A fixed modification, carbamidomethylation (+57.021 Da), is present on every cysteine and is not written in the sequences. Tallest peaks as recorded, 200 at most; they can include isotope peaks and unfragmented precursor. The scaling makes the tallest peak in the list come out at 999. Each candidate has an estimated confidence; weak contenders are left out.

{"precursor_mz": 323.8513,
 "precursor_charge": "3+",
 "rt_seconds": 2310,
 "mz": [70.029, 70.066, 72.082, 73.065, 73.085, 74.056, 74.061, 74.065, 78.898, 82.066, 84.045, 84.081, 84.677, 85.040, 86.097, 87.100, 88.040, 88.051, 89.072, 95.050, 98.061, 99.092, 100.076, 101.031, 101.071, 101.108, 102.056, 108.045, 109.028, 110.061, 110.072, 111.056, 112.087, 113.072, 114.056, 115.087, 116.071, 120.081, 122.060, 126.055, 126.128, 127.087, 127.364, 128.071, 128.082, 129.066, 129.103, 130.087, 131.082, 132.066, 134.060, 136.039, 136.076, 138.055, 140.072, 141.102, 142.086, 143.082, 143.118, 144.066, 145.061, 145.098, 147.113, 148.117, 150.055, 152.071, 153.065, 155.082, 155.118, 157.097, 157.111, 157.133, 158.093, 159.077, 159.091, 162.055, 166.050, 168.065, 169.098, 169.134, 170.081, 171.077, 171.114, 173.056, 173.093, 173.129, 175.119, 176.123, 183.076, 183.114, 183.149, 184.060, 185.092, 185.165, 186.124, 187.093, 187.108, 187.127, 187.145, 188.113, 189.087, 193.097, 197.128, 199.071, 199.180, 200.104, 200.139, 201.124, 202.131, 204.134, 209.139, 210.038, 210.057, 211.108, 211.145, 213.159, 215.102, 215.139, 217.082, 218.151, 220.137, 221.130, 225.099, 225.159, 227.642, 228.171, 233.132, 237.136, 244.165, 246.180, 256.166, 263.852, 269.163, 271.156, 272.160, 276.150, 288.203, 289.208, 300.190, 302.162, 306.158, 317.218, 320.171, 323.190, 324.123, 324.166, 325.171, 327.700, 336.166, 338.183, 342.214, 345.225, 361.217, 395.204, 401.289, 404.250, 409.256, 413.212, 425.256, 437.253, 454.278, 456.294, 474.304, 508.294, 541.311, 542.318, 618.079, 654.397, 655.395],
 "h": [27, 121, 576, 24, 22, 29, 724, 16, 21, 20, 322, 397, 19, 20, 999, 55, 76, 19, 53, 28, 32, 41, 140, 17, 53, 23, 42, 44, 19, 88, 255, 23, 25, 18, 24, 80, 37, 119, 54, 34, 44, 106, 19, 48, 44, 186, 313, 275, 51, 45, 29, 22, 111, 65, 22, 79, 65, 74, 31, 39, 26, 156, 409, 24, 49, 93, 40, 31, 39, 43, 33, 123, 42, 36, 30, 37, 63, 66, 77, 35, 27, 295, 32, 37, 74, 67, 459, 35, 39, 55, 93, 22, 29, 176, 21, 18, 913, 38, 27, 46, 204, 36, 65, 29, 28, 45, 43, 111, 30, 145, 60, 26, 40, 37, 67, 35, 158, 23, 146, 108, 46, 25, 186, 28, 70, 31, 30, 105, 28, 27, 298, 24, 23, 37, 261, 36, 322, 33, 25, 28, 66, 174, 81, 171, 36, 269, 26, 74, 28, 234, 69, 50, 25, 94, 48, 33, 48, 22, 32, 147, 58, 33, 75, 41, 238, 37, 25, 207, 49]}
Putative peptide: TDVLSHVAK
Confidence: 99%
Mods: none
Molecular formula: C42H72N12O14
Precursor error: +3.1 ppm
Bond coverage: 7 of 8
Protein: Transmembrane protein 120 homolog (tmem-120, O76687)
Organism: Caenorhabditis elegans
Measured neutral mass: 968.532 Da
Marked peaks: 147.113 = y1, 74.061 = y1 2+, 218.151 = y2, 317.218 = y3, 454.278 = y4, 227.642 = y4 2+, 541.311 = y5, 271.156 = y5 2+, 654.397 = y6, 327.700 = y6 2+, 217.082 = b2, 129.103 = y1-H2O, 130.087 = y1-NH3, 200.139 = y2-H2O, 201.124 = y2-NH3, 300.190 = y3-NH3, 437.253 = y4-NH3, 199.071 = b2-H2O, 189.087 = a2, 306.158 = internal SHV-H2O, 320.171 = internal LSH-H2O, 324.166 = internal SHV, 338.183 = internal LSH, 395.204 = internal SHVA, 72.082 = Imm-V, 84.081 = Imm-K-NH3, 86.097 = Imm-L/I, 88.040 = Imm-D, 101.108 = Imm-K, 110.072 = Imm-H, 73.085 = Imm-V M+1, 87.100 = Imm-L/I M+1, 148.117 = y1 M+1, 325.171 = internal SHV M+1, 542.318 = y5 M+1, 655.395 = y6 M+1

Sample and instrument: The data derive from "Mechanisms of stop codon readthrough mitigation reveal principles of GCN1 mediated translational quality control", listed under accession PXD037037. The study covers Caenorhabditis elegans and Homo sapiens. The protein sample was treated with trypsin for digestion. MS instrument: Q Exactive HF | fragmentation: HCD.